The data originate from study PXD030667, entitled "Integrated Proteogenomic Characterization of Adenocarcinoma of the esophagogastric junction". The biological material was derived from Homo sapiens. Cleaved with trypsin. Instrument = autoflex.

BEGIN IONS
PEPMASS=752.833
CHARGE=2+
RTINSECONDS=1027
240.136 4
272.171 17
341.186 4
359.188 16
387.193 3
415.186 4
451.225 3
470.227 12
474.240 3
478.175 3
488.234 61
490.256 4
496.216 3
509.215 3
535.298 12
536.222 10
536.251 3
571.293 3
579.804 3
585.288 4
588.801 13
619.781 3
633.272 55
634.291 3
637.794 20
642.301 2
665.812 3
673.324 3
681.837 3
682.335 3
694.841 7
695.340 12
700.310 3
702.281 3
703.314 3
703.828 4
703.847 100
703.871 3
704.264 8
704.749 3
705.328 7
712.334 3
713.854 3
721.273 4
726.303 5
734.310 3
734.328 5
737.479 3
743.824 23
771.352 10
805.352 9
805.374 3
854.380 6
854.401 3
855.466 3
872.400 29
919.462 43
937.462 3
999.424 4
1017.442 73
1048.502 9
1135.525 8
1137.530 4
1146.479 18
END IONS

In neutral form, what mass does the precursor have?
Result 1503.651 Da; calc: (m/z − 1.00728) × 2.

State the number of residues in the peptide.
The peptide is 13 residues long.

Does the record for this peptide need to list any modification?
Yes, it bears phosphorylation on S11.

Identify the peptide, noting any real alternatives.
#1 TEKEPDATPPS(ph)PR, probability 99%

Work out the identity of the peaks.
- prec-H3PO4^2+, 703.85
- y9, 1017.44
- b4, 488.23
- y5, 633.27
- y9-H3PO4, 919.46
- b8, 872.40
- prec-H2O^2+, 743.82
- y11^2+, 637.79
- y10, 1146.48
- y2, 272.17
- b3, 359.19
- y11-H3PO4^2+, 588.80
- y5-H3PO4, 535.30
- b4-H2O, 470.23
- y4, 536.22
- b7, 771.35
- b10-H2O, 1048.50
- y7, 805.35
- b11-H3PO4, 1135.53
- b8-H2O, 854.38
- y6, 734.33
- b5, 585.29
- b3-H2O, 341.19
- y9-H2O, 999.42
- b6, 700.31
- y9^2+, 509.22

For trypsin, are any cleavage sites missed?
Cleavage did not occur after K3; the total is 1.

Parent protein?
DNA excision repair protein ERCC-5 (ERCC5, P28715), residues 331 to 343.

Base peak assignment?
The identity of the m/z 703.847 peak is prec-H3PO4^2+: the whole peptide after loss of phosphoric acid.